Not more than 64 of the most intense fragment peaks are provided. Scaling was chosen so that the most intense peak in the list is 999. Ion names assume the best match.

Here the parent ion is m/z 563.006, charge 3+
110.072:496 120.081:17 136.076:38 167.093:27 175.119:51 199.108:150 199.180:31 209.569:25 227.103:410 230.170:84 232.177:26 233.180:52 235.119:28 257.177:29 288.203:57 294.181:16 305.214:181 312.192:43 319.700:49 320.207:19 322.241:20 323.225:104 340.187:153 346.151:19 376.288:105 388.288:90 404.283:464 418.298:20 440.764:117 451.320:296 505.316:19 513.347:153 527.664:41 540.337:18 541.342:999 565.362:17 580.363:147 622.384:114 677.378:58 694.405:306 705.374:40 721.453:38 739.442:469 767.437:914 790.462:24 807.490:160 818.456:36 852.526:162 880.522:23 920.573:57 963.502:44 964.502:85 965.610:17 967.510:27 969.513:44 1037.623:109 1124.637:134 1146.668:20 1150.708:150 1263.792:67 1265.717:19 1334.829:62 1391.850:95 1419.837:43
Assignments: 451.320 = y1+ +K[TMTpro] | 580.363 = y2+ +E | 694.405 = y3+ +N | 807.490 = y4+ +I | 920.573 = y5+ +I | 1146.668 = y7+ +PE | 404.283 = b1+ +[TMTpro]-V | 541.342 = b2+ +H | 319.700 = b3++ +P | 767.437 = b4+ +E | 880.522 = b5+ +I | 440.764 = b5++ | 677.378 = y3-NH3+ | 790.462 = y4-NH3+ | 1265.717 = y8-H2O+ | 376.288 = a1+ | 513.347 = a2+ | 739.442 = a4+ | 852.526 = a5+ | 199.108 = int. PE-CO | 227.103 = int. PE | 235.119 = int. HP | 340.187 = int. PEI | 110.072 = H immonium | 305.214 = whole tag
Proposed sequence: [TMTpro]-VHPEIINEK[TMTpro]
Confidence: 0.99
Monoisotopic mass: 1685.9962 Da
Explained intensity: 75%

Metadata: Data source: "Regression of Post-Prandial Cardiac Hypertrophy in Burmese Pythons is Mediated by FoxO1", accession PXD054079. The sample under study is from Python bivittatus. Experimental condition: material: heart ventricle tissue; mixed: pooled feeding timepoints (TMT multiplex). Digestion: trypsin. Instrument = Q Exactive HF-X. The peak lists were processed by MaxQuant, which moves fragments of known charge to their 1+ m/z.